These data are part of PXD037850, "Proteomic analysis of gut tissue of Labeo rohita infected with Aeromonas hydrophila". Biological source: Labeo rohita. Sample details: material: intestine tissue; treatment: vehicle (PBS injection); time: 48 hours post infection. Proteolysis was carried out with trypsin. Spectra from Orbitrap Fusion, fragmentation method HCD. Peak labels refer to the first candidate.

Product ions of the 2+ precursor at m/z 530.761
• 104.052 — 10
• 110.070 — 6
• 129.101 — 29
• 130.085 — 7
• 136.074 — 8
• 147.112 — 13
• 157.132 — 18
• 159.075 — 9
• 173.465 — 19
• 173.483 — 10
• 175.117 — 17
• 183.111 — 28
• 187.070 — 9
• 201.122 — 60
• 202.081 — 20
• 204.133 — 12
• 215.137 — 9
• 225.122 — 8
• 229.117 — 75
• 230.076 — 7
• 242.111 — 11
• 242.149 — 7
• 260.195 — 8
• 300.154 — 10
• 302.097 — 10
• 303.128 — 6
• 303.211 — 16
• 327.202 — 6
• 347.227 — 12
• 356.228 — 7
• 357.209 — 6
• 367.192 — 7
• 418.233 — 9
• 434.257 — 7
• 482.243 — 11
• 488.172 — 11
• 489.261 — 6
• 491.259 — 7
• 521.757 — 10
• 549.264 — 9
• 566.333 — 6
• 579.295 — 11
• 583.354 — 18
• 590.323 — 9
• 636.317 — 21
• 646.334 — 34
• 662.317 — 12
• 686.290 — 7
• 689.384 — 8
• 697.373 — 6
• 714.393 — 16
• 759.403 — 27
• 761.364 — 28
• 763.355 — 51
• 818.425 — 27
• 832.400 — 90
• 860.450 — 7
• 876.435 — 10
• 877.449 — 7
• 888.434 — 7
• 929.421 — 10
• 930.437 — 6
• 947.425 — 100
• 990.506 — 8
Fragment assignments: 947.43 -> y9, 832.40 -> y8, 229.12 -> b2, 201.12 -> a2, 646.33 -> y6, 129.10 -> y1-18, 761.36 -> y7, 147.11 -> y1, 347.23 -> y3, 929.42 -> y9-18, 300.15 -> b3, 521.76 -> precursor-18^2, 302.10 -> internal DAD, 187.07 -> internal DA, 159.08 -> internal DA-28, 260.20 -> y2, 434.26 -> y4, 130.09 -> y1-17
Match: LDADDPSSIK
Estimated probability: 99%
Mods: none; Formula: C44H73N11O19; Monoisotopic mass: 1059.5084 Da; Explained intensity: 48%; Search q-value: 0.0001; Precursor neutral mass: 1059.507 Da; Order not fixed by the main ion series: D5-P6
Another precursor seems to contribute: SNTPIMVDGK (2+, m/z 531.27): 202.08 -> b2, 204.13 -> y2, 303.13 -> b3, 549.26 -> y5, 759.40 -> y7, 860.45 -> y8